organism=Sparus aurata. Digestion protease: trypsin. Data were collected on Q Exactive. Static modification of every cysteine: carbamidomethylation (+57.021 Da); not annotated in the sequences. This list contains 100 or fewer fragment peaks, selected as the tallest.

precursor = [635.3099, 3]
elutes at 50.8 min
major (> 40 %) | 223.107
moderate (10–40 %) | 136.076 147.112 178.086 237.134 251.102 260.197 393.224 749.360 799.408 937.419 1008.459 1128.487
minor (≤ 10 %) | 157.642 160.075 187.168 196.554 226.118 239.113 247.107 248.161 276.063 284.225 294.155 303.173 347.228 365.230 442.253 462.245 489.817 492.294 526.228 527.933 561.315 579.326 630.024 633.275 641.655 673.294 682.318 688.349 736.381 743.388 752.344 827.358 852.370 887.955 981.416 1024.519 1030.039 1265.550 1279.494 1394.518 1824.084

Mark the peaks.
136.076 = imm. Y; 147.112 = y_1; 226.118 = int. GPA; 237.134 = b_2; 248.161 = y_2; 294.155 = b_3; 347.228 = y_3; 365.230 = a_4; 393.224 = b_4; 492.294 = b_5; 561.315 = b_6-H2O; 579.326 = b_6; 749.360 = y_6; 799.408 = b_8; 937.419 = y_8; 1008.459 = y_9; 1024.519 = b_11

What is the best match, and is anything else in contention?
{"VHGVVSYGPAGMCNQVTK": "99%"}

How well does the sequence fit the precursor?
Calculation gives m/z 635.3100, hence an error of -0.1 ppm.

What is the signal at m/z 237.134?
The ion b_2 accounts for m/z 237.134: the first 2 residues (VH), charge 1+.